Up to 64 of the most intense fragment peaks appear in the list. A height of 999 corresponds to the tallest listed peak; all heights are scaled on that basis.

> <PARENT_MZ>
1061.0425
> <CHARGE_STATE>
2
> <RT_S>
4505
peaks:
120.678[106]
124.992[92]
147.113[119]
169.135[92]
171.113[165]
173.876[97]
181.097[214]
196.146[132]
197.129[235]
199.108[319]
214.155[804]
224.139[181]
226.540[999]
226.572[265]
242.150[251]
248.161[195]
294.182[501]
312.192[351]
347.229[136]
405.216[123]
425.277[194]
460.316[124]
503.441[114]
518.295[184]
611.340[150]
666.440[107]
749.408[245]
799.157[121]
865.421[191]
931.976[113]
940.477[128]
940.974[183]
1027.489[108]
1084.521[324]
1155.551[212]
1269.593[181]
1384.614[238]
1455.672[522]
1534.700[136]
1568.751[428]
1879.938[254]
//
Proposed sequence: QIPTILADNAGYDSSDLVTK
Reliability: high, 99%
Modified residues: none | Mass error: +3.2 ppm | Matched intensity: 68% | Measured neutral mass: 2120.070 Da
Annotated peaks: y1 +K 147.113; y2 +T 248.161; y3 +V 347.229; y4 +L 460.316; y7 +SSD 749.408; y9 +YD 1027.489; y10 +G 1084.521; y11 +A 1155.551; y12 +N 1269.593; y13 +D 1384.614; y14 +A 1455.672; y15 +L 1568.751; y18 +PTI 1879.938; y18²⁺ 940.477; b2 +QI 242.150; b2-H2O 224.139; a2 214.155; int(PT-CO) 171.113; int(PT-H2O) 181.097; int(PT) 199.108; int(IPT-H2O) 294.182; int(IPT) 312.192; int(IPTI) 425.277; int(PTILAD) 611.340; y18²⁺ iso1 940.974

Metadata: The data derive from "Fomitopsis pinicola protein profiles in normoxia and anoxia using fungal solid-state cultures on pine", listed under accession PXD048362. Organism(s): Fomitopsis pinicola. The sample was digested using trypsin. Note that the instrument was Orbitrap Exploris 480.